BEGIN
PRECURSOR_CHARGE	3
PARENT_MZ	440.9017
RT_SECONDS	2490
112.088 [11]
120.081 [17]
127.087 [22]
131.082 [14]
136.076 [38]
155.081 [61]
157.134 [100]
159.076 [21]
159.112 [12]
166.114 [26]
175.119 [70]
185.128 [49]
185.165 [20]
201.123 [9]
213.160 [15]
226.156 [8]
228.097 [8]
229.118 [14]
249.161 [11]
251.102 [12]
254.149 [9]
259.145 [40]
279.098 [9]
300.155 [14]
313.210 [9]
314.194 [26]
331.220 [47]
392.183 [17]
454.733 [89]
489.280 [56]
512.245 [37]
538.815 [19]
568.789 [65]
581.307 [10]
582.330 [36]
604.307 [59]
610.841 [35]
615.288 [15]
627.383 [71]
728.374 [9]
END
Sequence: LALDYLDADRR
Reliability: 99%
Runners-up: none
Elemental formula: C57H93N17O19; Monoisotopic mass: 1319.6834 Da; Cleavages seen: 7 of 10; Source protein: Vitamin B12-dependent ribonucleotide reductase (nrdJ, Q0RDY5); Location: 853-863; Taxon: Frankia alni; Observed mass: 1319.683 Da; Residues the ladder does not order: Y5-D7, A8-D9
What each peak is: 175.12 y1, 331.22 y2, 166.11 y2^2+, 259.15 y4^2+, 454.73 y7^2+, 512.25 y8^2+, 568.79 y9^2+, 604.31 y10^2+, 185.13 b2, 313.21 y2-H2O, 314.19 y2-NH3, 615.29 y5-NH3, 728.37 y6-NH3, 157.13 a2, 201.12 internal-LD-CO, 229.12 internal-LD, 251.10 internal-DY-CO, 279.10 internal-DY, 300.16 internal-ALD, 392.18 internal-LDY, 112.09 imm(R-NH3), 136.08 imm(Y)

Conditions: Organism: Frankia alni ACN14a. Enzymatic digestion was performed using trypsin. Mass spectrometer: Q Exactive.